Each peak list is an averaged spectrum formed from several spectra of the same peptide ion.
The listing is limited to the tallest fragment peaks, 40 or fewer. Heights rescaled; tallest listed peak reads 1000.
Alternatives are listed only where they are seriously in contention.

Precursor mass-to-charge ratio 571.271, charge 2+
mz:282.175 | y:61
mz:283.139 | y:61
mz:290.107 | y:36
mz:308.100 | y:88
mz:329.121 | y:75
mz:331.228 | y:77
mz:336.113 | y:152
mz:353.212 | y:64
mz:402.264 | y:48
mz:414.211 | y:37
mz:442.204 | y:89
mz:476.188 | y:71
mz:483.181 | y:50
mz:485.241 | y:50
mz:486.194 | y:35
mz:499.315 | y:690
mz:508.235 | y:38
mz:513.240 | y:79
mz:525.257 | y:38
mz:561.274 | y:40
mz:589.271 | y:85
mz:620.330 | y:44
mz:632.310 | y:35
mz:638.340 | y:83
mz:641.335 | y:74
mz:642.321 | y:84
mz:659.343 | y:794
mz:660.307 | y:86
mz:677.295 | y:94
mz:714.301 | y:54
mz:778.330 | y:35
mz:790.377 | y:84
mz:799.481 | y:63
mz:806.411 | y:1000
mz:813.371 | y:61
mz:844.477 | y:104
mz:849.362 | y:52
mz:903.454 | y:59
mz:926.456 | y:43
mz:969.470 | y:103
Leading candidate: DGYFC(cam)PALAK, 0.99
Intensity explained: 71% | Backbone bonds with an ion: 6 of 9 | Order not shown by the fragments: D1-G2, L8-K10
Peak identities:
806.411: y7
659.343: y6
499.315: y5
336.113: b3
969.470: y8
442.204: internal-C(cam)PAL
308.100: internal-FC(cam)
642.321: y6-17
331.228: y3
329.121: internal-C(cam)PA
476.188: internal-FC(cam)PA
353.212: internal-PALA
282.175: internal-PAL
483.181: b4
485.241: y8^2
402.264: y4

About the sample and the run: Taxon: Zea mays. Fragmentation used: CID.